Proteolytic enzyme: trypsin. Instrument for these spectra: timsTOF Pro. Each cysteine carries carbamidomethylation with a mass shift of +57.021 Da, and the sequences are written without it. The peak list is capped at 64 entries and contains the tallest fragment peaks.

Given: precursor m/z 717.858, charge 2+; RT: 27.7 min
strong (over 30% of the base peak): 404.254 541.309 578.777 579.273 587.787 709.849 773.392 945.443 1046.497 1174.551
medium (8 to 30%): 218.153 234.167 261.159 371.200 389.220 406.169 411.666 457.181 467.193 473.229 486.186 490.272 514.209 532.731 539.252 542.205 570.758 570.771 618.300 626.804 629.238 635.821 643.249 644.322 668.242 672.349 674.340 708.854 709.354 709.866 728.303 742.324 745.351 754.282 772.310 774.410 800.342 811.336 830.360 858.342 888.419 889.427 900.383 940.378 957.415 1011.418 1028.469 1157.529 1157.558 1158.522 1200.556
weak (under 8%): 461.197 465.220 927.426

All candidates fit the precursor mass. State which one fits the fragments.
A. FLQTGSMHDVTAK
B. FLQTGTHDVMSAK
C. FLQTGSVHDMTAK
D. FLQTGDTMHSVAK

Select D (FLQTGDTMHSVAK). The number of matched b and y ions is 11 for A, 11 for B, 11 for C and 15 for D.

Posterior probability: 0.99
Explained peaks:
218.153	y2
404.254	y4
541.309	y5
672.349	y6
773.392	y7
888.419	y8
945.443	y9
473.229	y9^2
1046.497	y10
1174.551	y11
587.787	y11^2
644.322	y12^2
261.159	b2
389.220	b3
490.272	b4
927.426	y9-H2O
1028.469	y10-H2O
1157.529	y11-NH3
578.777	y11-H2O^2
579.273	y11-NH3^2
635.821	y12-NH3^2
745.351	b7-H2O
1200.556	b11-NH3
708.854	parent-H2O^2
709.354	parent-NH3^2
709.849	parent-NH3^2 iso1
889.427	y8 iso1
1158.522	y11-NH3 iso1